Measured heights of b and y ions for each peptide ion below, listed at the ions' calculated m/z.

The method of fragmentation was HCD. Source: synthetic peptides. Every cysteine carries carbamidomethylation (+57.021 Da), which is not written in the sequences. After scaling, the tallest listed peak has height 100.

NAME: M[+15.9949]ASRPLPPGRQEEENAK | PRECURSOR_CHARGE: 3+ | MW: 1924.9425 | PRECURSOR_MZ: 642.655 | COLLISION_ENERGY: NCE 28
147.113:41 (y1);
218.150:27 (y2);
332.193:13 (y3);
336.679:11 (b6²⁺);
385.205:6 (b7²⁺);
461.235:11 (y4);
462.213:7 (b4);
540.293:11 (b10²⁺);
590.278:7 (y5);
627.807:27 (y11²⁺);
668.843:11 (b12²⁺);
672.350:23 (b6);
732.876:24 (y13²⁺);
733.364:55 (b13²⁺);
797.886:61 (b14²⁺);
847.379:8 (y7);
854.907:87 (b15²⁺);
890.426:100 (b16²⁺)

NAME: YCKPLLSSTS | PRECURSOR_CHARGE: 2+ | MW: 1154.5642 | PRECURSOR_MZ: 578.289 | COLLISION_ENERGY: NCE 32
106.050:19 (y1);
207.098:100 (y2);
294.130:9 (y3);
324.101:94 (b2);
388.212:10 (b6²⁺);
452.196:16 (b3);
494.246:14 (y5);
549.249:5 (b4);
662.333:14 (b5);
704.383:34 (y7);
775.417:42 (b6);
832.477:69 (y8);
862.449:28 (b7);
949.481:28 (b8);
992.508:33 (y9)

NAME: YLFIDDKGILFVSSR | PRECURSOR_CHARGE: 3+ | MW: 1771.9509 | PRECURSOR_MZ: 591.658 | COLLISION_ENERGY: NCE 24
175.119:1 (y1);
224.629:1 (y4²⁺);
262.151:1 (y2);
277.155:21 (b2);
298.164:2 (y5²⁺);
349.183:6 (y3);
354.706:2 (y6²⁺);
424.223:5 (b3);
448.251:8 (y4);
476.742:1 (b8²⁺);
503.806:1 (y9²⁺);
533.284:1 (b9²⁺);
537.307:1 (b4);
561.319:4 (y10²⁺);
589.826:2 (b10²⁺);
595.320:11 (y5);
618.833:12 (y11²⁺);
652.334:1 (b5);
663.361:1 (b11²⁺);
675.375:21 (y12²⁺);
708.404:5 (y6);
712.895:1 (b12²⁺);
748.909:100 (y13²⁺);
756.411:1 (b13²⁺);
767.361:1 (b6);
805.451:8 (y14²⁺);
821.488:1 (y7);
878.509:2 (y8);
895.456:1 (b7);
952.477:2 (b8);
1006.604:1 (y9);
1065.562:4 (b9);
1121.631:1 (y10);
1178.646:2 (b10);
1236.658:1 (y11);
1325.714:1 (b11)

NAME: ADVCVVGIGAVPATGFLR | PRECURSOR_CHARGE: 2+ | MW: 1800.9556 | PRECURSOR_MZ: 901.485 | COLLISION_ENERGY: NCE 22
175.119:2 (y1);
286.140:1 (b3);
288.203:2 (y2);
435.271:1 (y3);
446.170:8 (b4);
492.293:3 (y4);
545.239:29 (b5);
551.324:1 (y11²⁺);
593.341:3 (y5);
629.369:1 (y13²⁺);
644.307:31 (b6);
664.378:1 (y6);
678.904:1 (y14²⁺);
701.329:19 (b7);
758.919:4 (y15²⁺);
761.430:80 (y7);
808.453:1 (y16²⁺);
814.413:49 (b8);
860.499:20 (y8);
871.434:13 (b9);
931.536:19 (y9);
942.471:18 (b10);
988.557:100 (y10);
1041.540:28 (b11);
1101.641:12 (y11);
1138.593:1 (b12);
1158.663:49 (y12);
1209.630:1 (b13);
1257.731:23 (y13);
1310.677:1 (b14);
1356.800:3 (y14);
1514.767:1 (b16);
1516.830:1 (y15);
1627.851:1 (b17)

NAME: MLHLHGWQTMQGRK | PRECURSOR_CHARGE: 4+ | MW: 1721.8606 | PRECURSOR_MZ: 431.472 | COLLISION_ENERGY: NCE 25
147.113:85 (y1);
207.116:19 (y5³⁺);
245.132:11 (b2);
310.171:22 (y5²⁺);
360.235:22 (y3);
360.695:9 (y6²⁺);
382.191:8 (b3);
424.724:18 (y7²⁺);
447.900:11 (y11³⁺);
455.218:4 (b11³⁺);
488.294:59 (y4);
493.586:100 (y12³⁺);
502.250:16 (b8²⁺);
517.764:8 (y8²⁺);
526.259:9 (b13³⁺);
531.281:83 (y13³⁺);
546.274:27 (y9²⁺);
552.774:28 (b9²⁺);
614.804:26 (y10²⁺);
619.334:14 (y5);
671.346:25 (y11²⁺);
720.382:20 (y6);
848.441:6 (y7)

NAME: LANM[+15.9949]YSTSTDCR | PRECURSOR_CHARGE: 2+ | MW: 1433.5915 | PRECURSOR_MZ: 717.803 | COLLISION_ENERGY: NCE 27
175.119:8 (y1);
185.128:12 (b2);
299.171:17 (b3);
335.150:11 (y2);
446.207:25 (b4);
450.177:9 (y3);
551.224:20 (y4);
568.721:11 (y9²⁺);
625.742:28 (y10²⁺);
638.256:34 (y5);
739.304:35 (y6);
826.336:100 (y7);
989.399:70 (y8);
1136.435:13 (y9);
1250.478:11 (y10)